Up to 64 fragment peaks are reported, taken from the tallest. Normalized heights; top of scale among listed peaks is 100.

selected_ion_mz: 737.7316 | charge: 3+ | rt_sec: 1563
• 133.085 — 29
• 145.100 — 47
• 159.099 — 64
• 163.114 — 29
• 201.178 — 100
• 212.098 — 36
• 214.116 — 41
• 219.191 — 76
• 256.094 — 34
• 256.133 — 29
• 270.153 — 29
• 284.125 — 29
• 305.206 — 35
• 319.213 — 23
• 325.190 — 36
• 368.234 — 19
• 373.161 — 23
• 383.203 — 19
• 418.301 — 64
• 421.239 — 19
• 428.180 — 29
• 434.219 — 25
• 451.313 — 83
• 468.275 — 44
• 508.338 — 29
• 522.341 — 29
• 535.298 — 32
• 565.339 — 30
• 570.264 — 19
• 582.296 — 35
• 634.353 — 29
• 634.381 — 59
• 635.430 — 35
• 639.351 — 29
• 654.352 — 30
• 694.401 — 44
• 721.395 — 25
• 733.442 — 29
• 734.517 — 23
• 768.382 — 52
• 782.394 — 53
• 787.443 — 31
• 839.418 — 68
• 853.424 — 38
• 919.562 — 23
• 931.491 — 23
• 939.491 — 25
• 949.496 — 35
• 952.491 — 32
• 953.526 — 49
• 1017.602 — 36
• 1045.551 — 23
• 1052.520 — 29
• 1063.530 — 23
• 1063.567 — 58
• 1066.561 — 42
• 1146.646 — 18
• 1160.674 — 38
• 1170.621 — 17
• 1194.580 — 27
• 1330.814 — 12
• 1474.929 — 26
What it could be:
1. [iTRAQ8plex]-ETVVESNMPGEVIAK[iTRAQ8plex] 0.99
Formula: C82[13C]14H163N23[15N]2O31S; Error: -15.7 ppm; Explained intensity: 22%; Backbone bonds with an ion: 10 of 14; Measured neutral mass: 2210.173 Da
Matched peaks: y1 451.313, y2 522.341, y3 635.430, y4 734.517, y7 1017.602, b2 535.298, b3 634.381, b4 733.442, b6 949.496, b7 1063.567, b8 1194.580, b6-H2O 931.491, b7-H2O 1045.551

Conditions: Organism(s): Arachis hypogaea. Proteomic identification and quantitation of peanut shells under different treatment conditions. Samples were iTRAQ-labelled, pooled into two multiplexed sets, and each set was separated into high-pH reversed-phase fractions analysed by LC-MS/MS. Sample details: run type: fraction series; material: shell; extract: high-pH reversed-phase peptide fraction; itraq channels: mixed treatment conditions. Proteolysis: trypsin. MS used: TripleTOF 5600.